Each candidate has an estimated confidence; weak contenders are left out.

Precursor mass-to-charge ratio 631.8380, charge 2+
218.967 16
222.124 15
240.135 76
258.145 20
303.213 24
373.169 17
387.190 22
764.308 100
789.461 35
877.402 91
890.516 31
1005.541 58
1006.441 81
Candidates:
  GSLDTSGVKDRK (confidence 90%)
Chemical formula: C51H91N17O20
Error: -0.9 ppm
Bond coverage: 4 of 11
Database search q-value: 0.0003
Protein match: Small ribosomal subunit protein uS12 (rpsL, Q9HWD0)
Marked peaks:
b(3)-H2O	240.135
b(3)	258.145
y(2)	303.213
b(4)	373.169
y(7)	789.461
y(8)	890.516
y(9)	1005.541

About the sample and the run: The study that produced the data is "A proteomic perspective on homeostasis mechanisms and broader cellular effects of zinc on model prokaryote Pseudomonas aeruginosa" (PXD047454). Biological source: Pseudomonas aeruginosa PAO1. Cell pellets lysed in HEPES/SDS, benzonase, DTT/iodoacetamide, magnetic bead (SP3-like) clean-up, trypsin digestion; C18 nanoLC 240-min gradient on Q Exactive, DDA top10 and DIA 24 m/z windows. Recorded for this sample: material: cells; medium: M9 minimal medium; time: 16 h (mid-log phase). Digestion of the proteins employed trypsin. Spectrometer: Q Exactive.